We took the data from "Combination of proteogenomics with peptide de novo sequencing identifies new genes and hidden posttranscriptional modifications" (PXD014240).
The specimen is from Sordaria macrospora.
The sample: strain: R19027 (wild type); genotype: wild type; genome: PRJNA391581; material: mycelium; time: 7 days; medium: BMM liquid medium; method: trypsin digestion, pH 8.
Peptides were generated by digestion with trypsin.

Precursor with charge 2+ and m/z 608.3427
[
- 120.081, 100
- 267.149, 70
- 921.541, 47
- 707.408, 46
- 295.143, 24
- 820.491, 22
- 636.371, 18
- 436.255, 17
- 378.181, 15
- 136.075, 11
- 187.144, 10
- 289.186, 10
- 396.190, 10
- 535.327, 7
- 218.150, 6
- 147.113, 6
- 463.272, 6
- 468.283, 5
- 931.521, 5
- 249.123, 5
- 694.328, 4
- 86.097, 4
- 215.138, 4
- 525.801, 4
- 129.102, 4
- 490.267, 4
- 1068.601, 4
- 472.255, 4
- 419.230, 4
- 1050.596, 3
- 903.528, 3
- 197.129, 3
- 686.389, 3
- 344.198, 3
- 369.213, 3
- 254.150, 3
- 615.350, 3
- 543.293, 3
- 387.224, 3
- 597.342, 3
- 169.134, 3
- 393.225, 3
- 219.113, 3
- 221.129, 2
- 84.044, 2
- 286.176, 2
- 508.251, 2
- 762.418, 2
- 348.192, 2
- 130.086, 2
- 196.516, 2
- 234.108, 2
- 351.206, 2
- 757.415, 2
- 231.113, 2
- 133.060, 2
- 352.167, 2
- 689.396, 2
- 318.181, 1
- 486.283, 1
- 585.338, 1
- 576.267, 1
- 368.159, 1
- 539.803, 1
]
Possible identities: {"FFTLATVFAAK": 0.99}
Modifications: none
Molecular formula: C61H90N12O14
Monoisotopic mass: 1214.6699 Da
Mass error: +0.7 ppm
Cleavages seen: 10 of 10
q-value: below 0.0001
Organism: Sordaria macrospora
Stretches of unproven order: none
Peaks accounted for: Imm-L/I at 86.097, Imm-F at 120.081, y1-H2O at 129.102, y1-NH3 at 130.086, y1 at 147.113, int(TL-CO) at 187.144, int(TL-H2O) at 197.129, int(TL) at 215.138, y2 at 218.150, int(FA) at 219.113, int(FT-CO) at 221.129, int(FT-H2O) at 231.113, int(FT) at 249.123, a2 at 267.149, int(TLA) at 286.176, y3 at 289.186, b2 at 295.143, int(VFA) at 318.181, int(TVF) at 348.192, b3-H2O at 378.181, int(TLAT) at 387.224, b3 at 396.190, y4-NH3 at 419.230, y4 at 436.255, y10-H2O^2 at 525.801, y5 at 535.327, y6 at 636.371, y7-H2O at 689.396, y7 at 707.408, b7-H2O at 762.418, y8 at 820.491, y9-H2O at 903.528, y9 at 921.541, y10-H2O at 1050.596, y10 at 1068.601